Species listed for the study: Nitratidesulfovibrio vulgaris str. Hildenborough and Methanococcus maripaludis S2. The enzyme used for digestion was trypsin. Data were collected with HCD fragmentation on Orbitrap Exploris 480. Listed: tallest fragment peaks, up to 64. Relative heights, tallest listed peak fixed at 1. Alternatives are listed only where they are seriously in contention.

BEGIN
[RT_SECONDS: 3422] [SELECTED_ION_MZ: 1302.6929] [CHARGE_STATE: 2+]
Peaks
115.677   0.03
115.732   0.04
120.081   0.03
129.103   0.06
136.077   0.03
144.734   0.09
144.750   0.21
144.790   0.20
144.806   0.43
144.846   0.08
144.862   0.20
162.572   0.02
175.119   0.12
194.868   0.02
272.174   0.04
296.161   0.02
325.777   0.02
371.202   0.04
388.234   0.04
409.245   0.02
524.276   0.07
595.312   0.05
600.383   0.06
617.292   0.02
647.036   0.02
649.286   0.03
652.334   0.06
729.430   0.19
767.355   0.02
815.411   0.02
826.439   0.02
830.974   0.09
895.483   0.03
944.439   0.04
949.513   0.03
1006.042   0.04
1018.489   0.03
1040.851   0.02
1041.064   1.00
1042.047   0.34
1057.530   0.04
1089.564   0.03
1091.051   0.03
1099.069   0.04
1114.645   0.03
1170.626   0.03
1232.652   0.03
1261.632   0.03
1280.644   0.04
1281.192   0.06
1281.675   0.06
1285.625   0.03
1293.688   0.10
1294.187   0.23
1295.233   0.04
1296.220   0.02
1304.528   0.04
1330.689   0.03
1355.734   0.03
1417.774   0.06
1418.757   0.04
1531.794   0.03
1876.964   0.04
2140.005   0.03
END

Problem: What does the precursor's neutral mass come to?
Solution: The expression (m/z − 1.00728) × 2 evaluates to 2603.371 Da.

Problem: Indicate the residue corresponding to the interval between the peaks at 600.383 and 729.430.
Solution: A residue mass of 129.043, that of glutamate (E), matches the observed gap of 129.047.

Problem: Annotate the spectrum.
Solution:
| m/z | ion |
|---|---|
| 175.12 | y1 +R |
| 388.23 | y4 +AAA |
| 600.38 | y6 +LV |
| 729.43 | y7 +E |
| 830.97 | y15^2 |
| 895.48 | y16^2 +E |
| 1041.06 | y19^2 +AGY |
| 296.16 | b3 +[-17.0265]-QAI |
| 409.25 | b4 +L |
| 524.28 | b5 +D |
| 595.31 | b6 +A |
| 652.33 | b7 +G |
| 815.41 | b8 +Y |
| 944.44 | b9 +E |
| 1057.53 | b10 +L |
| 1170.63 | b11 +I |
| 371.20 | y4-NH3 |
| 826.44 | y8-H2O |
| 1330.69 | y12-NH3 |
| 1417.77 | y13-NH3 |
| 1089.56 | y20-H2O^2 |
| 1293.69 | precursor-H2O^2 |
| 1294.19 | precursor-NH3^2 |
| 120.08 | imm F |
| 136.08 | imm Y |

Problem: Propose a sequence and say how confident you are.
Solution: [-17.0265]-QAILDAGYELISVFTRDELVAAAR, 0.99

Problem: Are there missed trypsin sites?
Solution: The sequence shows 1: after R16.

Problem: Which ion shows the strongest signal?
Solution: At m/z 1041.064: y19^2, corresponding to the last 19 residues (AGYELISVFTRDELVAAAR), charge 2+.